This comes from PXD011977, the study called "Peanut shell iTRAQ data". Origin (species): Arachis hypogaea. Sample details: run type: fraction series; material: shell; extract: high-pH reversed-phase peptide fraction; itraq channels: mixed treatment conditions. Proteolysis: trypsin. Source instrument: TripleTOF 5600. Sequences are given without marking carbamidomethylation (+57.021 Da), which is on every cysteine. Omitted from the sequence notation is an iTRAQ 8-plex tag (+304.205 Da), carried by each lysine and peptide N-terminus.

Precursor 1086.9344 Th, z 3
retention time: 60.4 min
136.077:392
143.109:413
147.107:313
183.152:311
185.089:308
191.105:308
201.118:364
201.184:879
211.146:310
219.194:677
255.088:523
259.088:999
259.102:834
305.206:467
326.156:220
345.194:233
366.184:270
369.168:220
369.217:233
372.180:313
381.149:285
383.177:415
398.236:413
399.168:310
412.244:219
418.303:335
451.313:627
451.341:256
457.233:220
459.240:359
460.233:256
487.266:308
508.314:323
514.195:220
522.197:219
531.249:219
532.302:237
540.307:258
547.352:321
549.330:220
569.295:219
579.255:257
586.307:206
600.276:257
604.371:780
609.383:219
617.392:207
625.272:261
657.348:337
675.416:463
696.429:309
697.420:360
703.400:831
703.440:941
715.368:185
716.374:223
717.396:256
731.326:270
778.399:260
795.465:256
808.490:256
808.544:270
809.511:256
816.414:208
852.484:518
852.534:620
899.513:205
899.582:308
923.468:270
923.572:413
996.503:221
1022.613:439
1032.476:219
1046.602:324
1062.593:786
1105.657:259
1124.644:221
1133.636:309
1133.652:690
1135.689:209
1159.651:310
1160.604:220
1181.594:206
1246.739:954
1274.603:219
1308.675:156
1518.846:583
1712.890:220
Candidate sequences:
1. LEGVPVYALSNASEEFLLVAGVSTGK [almost certain]
Modified residues: only the fixed ones
Elemental formula: C134[13C]14H240N34[15N]2O45
Calculated monoisotopic mass: 3257.8009 Da
Mass error: -6.0 ppm
Matched intensity: 33%
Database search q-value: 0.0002
Stretches of unproven order: P5-V6, S10-A12, S13-L17, T24-G25
Matched peaks:
immonium Y: 136.08
y(3)++: 305.21
y(5)++: 398.24
b(1)+: 418.30
y(1)+: 451.31
b(2)+: 547.35
b(3)+: 604.37
y(3)+: 609.38
y(4)+: 696.43
b(4)+: 703.44
y(5)+: 795.47
y(6)+: 852.53
b(6)+: 899.58
y(7)+: 923.57
y(8)+: 1022.61
b(7)+: 1062.59
a(8)+: 1105.66
b(8)+: 1133.65
y(9)+: 1135.69
b(9)+: 1246.74
b(12)+: 1518.85